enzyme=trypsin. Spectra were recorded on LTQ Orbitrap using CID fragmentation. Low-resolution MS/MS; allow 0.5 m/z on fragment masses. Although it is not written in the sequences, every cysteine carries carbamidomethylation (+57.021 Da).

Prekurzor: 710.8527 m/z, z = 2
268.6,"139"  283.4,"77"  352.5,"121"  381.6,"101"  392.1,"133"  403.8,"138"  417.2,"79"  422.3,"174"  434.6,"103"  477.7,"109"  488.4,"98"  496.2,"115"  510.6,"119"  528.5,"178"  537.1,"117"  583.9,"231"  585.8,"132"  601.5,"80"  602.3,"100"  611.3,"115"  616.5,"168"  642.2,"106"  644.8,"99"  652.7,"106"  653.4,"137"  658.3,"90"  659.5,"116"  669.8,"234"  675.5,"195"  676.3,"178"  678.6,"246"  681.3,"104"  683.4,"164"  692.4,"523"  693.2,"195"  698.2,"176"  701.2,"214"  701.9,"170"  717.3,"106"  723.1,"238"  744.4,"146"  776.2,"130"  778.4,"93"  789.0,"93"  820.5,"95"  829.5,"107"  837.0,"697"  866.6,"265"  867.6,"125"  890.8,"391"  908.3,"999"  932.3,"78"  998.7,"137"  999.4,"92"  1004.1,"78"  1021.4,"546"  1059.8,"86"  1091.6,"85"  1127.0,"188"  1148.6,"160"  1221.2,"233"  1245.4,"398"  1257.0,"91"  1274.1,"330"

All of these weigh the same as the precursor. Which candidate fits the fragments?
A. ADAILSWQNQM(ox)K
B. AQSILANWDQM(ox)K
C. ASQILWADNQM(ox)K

AQSILANWDQM(ox)K (B). b and y ion matches: 4 for A, 13 for B and 6 for C.

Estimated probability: 99%
Fragment matches: 422.3 y3, 537.1 y4, 723.1 y5, 837.0 y6, 908.3 y7, 1021.4 y8, 1221.2 y10, 611.3 y10^2, 698.2 b7, 999.4 b9, 1274.1 b11, 1004.1 y8-NH3, 701.9 parent-H2O^2